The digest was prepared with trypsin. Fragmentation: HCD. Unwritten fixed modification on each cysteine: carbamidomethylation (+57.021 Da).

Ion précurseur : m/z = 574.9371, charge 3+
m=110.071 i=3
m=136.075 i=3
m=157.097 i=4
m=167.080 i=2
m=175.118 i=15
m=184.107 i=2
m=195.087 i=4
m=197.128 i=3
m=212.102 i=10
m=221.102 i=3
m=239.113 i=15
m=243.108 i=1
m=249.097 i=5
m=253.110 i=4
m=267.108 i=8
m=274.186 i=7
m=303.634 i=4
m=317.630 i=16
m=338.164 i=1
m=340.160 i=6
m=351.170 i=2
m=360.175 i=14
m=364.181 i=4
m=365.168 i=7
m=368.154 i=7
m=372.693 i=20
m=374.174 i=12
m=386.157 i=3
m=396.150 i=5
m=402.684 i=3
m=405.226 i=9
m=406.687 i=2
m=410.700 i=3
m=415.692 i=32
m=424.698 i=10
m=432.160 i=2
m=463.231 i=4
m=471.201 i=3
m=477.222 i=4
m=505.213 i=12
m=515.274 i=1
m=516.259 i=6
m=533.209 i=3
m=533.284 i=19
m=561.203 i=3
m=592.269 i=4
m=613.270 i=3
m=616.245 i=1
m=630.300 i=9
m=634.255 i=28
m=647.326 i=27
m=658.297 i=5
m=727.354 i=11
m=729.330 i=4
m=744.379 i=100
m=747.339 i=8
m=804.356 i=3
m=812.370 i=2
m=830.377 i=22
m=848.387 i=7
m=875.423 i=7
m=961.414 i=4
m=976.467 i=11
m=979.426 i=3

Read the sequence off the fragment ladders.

At charge 3+, a precursor m/z of 574.9371 gives a neutral mass of 1721.789 Da.

Here is the y series, read from the C-terminus and starting from water plus a proton (19.018):
y1 175.118: +156.100 = R
y2 274.186: +99.068 = V
y3 405.226: +131.040 = M
y4 533.284: +128.058 = Q
y5 647.326: +114.042 = N
y6 744.379: +97.053 = P
y7 875.423: +131.044 = M
y8 976.467: +101.044 = T
From the final y ion to the full peptide (MH+): 746.33 = a stretch that the mass alone does not identify

We read the b series from the N-terminus, starting from a proton (1.007):
b2 239.113: +238.106 = a gap that may be H + T (this step gives no order)
b3 368.154: +129.041 = E
b4 505.213: +137.059 = H
b5 634.255: +129.042 = E
b6 747.339: +113.084 = L/I
b7 848.387: +101.048 = T
b8 979.426: +131.039 = M

Partial sequence: (238.106 Da)EHELTMPNQMVR. L stands for leucine or isoleucine, which have the same mass.

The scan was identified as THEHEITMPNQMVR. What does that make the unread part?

TH weighs 238.107, for the gap of 238.106.
Whole peptide: calculated 1721.798 Da, measured 1721.789.

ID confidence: confident
Peak assignments:
mz,ion
110.07,immonium H
175.12,y1
184.11,int(PN-CO)
212.10,int(PN)
221.10,b2-H2O
239.11,b2
243.11,int(NQ)
249.10,int(HE-H2O)
253.11,b4++
267.11,int(HE)
274.19,y2
317.63,b5++
340.16,a3
364.18,y6-NH3++
365.17,b6-H2O++
368.15,b3
372.69,y6++
374.17,b6++
396.15,int(EHE)
405.23,y3
415.69,b7-H2O++
424.70,b7++
471.20,int(MPNQ)
477.22,a4
505.21,b4
515.27,y4-H2O
516.26,y4-NH3
533.21,int(HEHE)
533.28,y4
616.25,b5-H2O
630.30,y5-NH3
634.26,b5
647.33,y5
727.35,y6-NH3
729.33,b6-H2O
744.38,y6
747.34,b6
830.38,b7-H2O
848.39,b7
875.42,y7
961.41,b8-H2O
976.47,y8
979.43,b8